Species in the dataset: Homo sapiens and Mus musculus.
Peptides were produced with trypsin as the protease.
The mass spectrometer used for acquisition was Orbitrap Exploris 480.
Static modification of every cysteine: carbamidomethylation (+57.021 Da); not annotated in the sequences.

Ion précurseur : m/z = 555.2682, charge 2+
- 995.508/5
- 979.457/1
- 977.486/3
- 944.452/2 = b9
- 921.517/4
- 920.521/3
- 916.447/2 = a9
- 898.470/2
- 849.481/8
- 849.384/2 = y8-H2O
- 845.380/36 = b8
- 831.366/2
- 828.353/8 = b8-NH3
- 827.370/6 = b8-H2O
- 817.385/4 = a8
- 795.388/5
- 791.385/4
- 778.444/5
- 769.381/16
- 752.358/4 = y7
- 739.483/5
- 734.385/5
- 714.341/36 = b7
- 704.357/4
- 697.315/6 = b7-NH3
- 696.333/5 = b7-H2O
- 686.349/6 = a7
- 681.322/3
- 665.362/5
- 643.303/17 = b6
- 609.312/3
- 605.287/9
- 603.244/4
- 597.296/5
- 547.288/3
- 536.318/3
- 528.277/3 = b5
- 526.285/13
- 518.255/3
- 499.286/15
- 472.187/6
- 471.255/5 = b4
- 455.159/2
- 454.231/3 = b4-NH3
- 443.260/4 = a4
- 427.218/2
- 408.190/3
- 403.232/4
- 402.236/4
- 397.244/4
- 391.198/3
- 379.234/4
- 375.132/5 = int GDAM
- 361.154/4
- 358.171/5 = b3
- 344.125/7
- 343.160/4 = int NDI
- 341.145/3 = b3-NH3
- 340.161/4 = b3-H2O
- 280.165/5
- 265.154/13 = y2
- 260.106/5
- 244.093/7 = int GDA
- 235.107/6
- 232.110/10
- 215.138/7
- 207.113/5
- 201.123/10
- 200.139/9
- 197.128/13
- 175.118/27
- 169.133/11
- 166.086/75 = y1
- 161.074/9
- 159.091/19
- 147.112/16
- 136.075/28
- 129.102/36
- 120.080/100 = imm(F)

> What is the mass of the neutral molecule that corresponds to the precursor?
1108.522 Da. Working: subtract the proton mass 1.00728 from the m/z, then multiply by 2.

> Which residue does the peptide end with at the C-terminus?
Phenylalanine (F)

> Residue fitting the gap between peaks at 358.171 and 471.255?
Gap of 113.084 observed, consistent with residue mass 113.084 for leucine or isoleucine (L/I).

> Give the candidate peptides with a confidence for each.
KNDIGDAMVF, confident

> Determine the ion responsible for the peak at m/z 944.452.
The peak at m/z 944.452 is the ion b9, which here means the first 9 residues (KNDIGDAMV), charge 1+.